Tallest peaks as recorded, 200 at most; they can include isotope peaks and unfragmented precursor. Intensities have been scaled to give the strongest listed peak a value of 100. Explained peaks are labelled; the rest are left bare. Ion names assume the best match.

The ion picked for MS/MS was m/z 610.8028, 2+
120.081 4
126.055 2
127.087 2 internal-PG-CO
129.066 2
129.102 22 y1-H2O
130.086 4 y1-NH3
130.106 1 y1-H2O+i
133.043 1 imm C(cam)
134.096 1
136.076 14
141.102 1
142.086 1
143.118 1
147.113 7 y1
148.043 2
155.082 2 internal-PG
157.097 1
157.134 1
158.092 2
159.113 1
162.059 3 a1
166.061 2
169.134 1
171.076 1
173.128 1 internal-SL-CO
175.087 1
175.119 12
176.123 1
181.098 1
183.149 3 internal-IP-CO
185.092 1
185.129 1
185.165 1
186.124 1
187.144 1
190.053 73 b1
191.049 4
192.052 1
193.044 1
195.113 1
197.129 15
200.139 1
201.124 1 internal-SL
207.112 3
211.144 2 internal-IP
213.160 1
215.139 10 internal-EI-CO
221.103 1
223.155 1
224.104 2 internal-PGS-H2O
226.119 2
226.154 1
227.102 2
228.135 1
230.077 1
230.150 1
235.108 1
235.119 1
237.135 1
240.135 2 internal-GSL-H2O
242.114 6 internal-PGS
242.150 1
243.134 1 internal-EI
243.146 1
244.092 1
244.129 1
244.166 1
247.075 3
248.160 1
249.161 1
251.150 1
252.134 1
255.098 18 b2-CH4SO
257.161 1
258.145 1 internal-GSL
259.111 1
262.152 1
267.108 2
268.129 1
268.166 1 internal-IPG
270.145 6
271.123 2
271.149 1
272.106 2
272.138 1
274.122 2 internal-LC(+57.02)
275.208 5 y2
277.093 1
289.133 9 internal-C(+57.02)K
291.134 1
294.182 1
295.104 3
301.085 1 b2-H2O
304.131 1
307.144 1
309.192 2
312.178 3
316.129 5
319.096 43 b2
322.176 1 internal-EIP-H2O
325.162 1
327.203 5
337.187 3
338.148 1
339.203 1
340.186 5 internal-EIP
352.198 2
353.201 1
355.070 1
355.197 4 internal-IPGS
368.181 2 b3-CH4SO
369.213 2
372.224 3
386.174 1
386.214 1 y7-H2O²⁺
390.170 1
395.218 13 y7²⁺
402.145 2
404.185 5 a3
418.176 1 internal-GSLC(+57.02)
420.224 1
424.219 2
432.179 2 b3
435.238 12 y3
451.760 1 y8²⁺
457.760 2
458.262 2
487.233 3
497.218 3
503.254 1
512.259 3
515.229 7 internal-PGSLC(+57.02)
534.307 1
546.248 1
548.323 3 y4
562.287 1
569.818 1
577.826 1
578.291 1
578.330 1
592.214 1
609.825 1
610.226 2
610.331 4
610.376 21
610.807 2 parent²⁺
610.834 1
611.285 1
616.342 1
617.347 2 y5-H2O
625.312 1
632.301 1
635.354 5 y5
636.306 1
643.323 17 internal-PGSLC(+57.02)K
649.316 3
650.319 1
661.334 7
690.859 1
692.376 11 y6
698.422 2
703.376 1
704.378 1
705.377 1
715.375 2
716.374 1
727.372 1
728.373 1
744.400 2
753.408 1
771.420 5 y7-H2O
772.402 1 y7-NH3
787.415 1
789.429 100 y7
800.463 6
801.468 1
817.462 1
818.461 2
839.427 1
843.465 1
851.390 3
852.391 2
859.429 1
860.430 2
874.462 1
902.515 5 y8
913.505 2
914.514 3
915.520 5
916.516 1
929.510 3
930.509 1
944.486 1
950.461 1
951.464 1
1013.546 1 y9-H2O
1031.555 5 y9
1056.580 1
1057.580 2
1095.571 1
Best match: (+42.01)-M(+15.99)EIPGSLC(+57.02)KK [very strong, 99%]
Mods: acetylation on the N-terminus, oxidation on M1 and carbamidomethylation on C8
Elemental formula: C51H89N13O17S2
Monoisotopic mass: 1219.5941 Da
Bonds covered: 9 of 9
Residues the ladder does not order: none

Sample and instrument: The sample was sourced from Homo sapiens. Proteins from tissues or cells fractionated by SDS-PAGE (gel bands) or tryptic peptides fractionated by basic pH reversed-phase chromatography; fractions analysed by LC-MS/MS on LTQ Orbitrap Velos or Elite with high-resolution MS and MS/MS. Proteolysis: trypsin. MS/MS fragmentation: HCD.